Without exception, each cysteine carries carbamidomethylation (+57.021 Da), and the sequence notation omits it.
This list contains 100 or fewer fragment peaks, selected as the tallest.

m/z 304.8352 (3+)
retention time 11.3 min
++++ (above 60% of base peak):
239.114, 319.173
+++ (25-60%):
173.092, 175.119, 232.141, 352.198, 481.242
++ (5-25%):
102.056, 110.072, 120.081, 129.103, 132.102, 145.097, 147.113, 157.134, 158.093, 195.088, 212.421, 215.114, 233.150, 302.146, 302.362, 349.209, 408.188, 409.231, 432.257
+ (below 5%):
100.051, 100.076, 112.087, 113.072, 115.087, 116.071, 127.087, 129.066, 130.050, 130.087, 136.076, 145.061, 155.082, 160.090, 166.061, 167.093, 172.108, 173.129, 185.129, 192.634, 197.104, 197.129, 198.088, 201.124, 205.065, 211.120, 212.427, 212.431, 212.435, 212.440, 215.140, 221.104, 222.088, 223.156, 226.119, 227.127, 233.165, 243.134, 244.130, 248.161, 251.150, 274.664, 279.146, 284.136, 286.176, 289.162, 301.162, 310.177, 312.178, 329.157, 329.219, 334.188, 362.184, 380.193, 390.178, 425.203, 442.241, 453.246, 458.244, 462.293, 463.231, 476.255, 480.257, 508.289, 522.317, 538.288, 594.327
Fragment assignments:
y3	319.17
b2	239.11
b3	352.20
y2	232.14
b4	481.24
y1	175.12
y1-NH3	158.09
imm. H	110.07
y4	432.26
y2-NH3	215.11
imm. E	102.06
y3-NH3	302.15
a4	453.25
y3-H2O	301.16
b2-H2O	221.10
imm. R-NH3	112.09
b3-H2O	334.19
int(IE)	243.13
y3++	160.09
int(HI)	251.15
int(SG)	145.06
int(HIE)	380.19
int(HIE-H2O)	362.18
int(HI-CO)	223.16
a2	211.12
int(IE-CO)	215.14
b4-H2O	463.23
b5	594.33
int(IS)	201.12
int(IS-CO)	173.13
Candidates:
* THIEISGR (0.99)
Calculated monoisotopic mass: 911.4825 Da | Error: +1.4 ppm | Explained intensity: 59% | Backbone bonds with an ion: 6 of 7 | Specificity: one end was not made by the enzyme

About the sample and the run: Sample origin: Legionella pneumophila. The study asks how transmembrane-domain effectors of Legionella pneumophila are secreted by the type IVb (Dot/Icm) secretion system. Bacterial crude membranes were separated on a sucrose density gradient into 12 fractions, and fractions were analysed by in-gel digestion and LC-MS/MS to profile effector localisation. Some inner membrane samples were urea-extracted before analysis. Digestion of the proteins employed trypsin. Which instrument and fragmentation? Q Exactive and HCD.